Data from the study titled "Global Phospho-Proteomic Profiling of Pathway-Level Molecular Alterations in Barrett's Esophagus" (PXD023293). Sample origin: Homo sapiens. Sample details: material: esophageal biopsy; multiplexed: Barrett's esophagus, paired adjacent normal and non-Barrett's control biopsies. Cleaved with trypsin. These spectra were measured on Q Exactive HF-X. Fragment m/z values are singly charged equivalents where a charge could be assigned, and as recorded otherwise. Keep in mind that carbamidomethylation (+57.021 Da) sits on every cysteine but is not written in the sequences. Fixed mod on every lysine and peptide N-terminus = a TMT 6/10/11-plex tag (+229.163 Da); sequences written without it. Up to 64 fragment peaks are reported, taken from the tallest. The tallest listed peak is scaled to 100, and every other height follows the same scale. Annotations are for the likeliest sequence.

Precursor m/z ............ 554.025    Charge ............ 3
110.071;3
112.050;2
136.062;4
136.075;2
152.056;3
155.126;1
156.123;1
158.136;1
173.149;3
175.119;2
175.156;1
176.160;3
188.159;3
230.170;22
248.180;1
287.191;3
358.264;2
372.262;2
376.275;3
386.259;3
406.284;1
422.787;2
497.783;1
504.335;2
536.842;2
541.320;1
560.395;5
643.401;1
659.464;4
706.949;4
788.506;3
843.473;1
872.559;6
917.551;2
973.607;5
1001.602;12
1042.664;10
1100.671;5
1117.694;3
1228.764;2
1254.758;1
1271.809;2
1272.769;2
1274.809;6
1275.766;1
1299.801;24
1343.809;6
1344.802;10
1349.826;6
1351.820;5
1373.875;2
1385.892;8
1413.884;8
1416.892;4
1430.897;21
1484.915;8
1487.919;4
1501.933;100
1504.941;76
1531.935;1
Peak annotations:
- y3+, 560.395
- y4+, 659.464
- y5+, 788.506
- y6+, 917.551
- y7+, 1274.809
- y8+, 1373.875
- b1+, 287.191
- b2+, 386.259
- b3++, 372.262
- b4+, 872.559
- b5+, 1001.602
- b6+, 1100.671
- a2+, 358.264
- a5+, 973.607
- whole tag, 230.170
Matches:
- GVKEEVKLA	very likely, 90%
Mods: only the fixed ones
Elemental formula: C67[13C]12H137N14[15N]3O20
Calculated monoisotopic mass: 1659.0539 Da
Bonds covered: 6 of 8
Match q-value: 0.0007
Protein: Histone deacetylase 1 (HDAC1, Q13547)
Residues: 474-482
Protein's organism: Homo sapiens
Residues whose order the peaks leave open: K7-A9